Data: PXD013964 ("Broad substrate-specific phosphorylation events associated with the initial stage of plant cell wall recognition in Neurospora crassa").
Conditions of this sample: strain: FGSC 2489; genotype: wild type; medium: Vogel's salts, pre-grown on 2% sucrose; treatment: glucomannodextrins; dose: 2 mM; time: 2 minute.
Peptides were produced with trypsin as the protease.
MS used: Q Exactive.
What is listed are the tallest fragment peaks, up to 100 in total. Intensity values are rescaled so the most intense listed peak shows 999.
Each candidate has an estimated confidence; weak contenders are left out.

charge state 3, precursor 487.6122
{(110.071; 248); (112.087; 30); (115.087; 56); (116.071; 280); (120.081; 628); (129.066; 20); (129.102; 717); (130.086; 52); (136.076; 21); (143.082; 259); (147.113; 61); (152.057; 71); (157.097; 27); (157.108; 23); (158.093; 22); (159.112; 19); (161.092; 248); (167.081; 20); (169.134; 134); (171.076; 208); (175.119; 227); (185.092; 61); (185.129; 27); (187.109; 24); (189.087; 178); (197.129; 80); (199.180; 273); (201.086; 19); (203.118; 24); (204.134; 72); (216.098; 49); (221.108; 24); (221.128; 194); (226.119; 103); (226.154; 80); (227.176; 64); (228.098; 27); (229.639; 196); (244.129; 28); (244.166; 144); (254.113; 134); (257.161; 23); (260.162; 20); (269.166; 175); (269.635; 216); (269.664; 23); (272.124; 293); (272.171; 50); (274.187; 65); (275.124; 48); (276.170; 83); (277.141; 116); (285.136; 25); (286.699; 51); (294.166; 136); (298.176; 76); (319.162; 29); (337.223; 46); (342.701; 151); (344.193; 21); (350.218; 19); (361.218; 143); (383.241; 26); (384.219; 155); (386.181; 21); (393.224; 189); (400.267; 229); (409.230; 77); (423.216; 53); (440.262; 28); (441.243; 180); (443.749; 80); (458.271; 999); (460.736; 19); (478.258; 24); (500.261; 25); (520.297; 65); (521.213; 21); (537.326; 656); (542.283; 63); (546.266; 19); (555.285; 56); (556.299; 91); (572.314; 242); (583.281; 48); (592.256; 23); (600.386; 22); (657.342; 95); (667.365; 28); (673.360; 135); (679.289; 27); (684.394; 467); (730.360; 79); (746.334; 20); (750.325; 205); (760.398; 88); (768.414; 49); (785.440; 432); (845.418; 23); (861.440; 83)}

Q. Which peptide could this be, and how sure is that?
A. FKKPVTSTNPSVR
P(correct): 98%

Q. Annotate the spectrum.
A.
y1 175.119
y2 274.187
y3 361.218
y4 458.271
y4(2+) 229.639
y5 572.314
y6 673.360
y7 760.398
y8 861.440
b2 276.170
b5 600.386
y1-18 157.108
y1-17 158.093
y2-17 257.161
y3-17 344.193
y4-18 440.262
y4-17 441.243
y4-17(2+) 221.128
y5-17 555.285
PVT internal 298.176
R-17 immonium 112.087
F immonium 120.081

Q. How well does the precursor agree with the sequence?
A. The calculated value is m/z 487.6122, and the resulting error is 0.0 ppm.

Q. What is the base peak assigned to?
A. Identity of m/z 458.271: y4 - the last 4 residues (PSVR), charge 1+.